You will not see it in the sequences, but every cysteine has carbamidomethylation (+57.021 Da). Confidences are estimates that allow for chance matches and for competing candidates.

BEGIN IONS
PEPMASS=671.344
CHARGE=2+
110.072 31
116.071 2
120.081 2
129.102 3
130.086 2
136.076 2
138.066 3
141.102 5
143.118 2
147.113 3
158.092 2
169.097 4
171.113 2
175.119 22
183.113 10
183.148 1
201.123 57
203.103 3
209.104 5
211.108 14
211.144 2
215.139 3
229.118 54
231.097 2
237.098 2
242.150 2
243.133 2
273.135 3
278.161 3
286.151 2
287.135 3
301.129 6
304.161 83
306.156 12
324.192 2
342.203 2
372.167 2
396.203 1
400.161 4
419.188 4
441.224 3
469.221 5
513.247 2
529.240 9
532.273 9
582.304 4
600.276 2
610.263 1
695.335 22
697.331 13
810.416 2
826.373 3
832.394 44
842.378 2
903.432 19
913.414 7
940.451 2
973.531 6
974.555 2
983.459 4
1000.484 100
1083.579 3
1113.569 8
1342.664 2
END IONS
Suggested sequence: EVIPAHYLDER
Confidence in the match: confident
Modifications: none; Formula: C60H92N16O19; Monoisotopic mass: 1340.6725 Da; Share of listed intensity explained: 87%; Bond coverage: 9 of 10; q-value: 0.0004
Peaks accounted for: y1 +R at 175.119 | y2 +E at 304.161 | y3 +D at 419.188 | y4 +L at 532.273 | y5 +Y at 695.335 | y6 +H at 832.394 | y7 +A at 903.432 | y8 +P at 1000.484 | y9 +I at 1113.569 | b2 +EV at 229.118 | b3 +I at 342.203 | b7 at 810.416 | y1-NH3 at 158.092 | y2-H2O at 286.151 | y2-NH3 at 287.135 | y8-NH3 at 983.459 | b2-H2O at 211.108 | b3-H2O at 324.192 | a2 at 201.123 | internal PA-CO at 141.102 | internal PA at 169.097 | internal IP-CO at 183.148 | internal AH at 209.104 | internal IP at 211.144 | internal HY-CO at 273.135 | internal HY at 301.129 | internal PAH at 306.156 | internal AHY at 372.167 | internal PAHY at 469.221 | internal HYLD at 529.240 | internal PAHYL at 582.304 | internal PAHYLD at 697.331 | immonium H at 110.072 | immonium Y at 136.076

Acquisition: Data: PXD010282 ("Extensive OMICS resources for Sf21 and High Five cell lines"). Species listed for the study: Spodoptera frugiperda and Trichoplusia ni. Proteins were cut into peptides with trypsin. These are deconvoluted peaks, so an ion of higher charge, the precursor included, can appear at its 1+ m/z.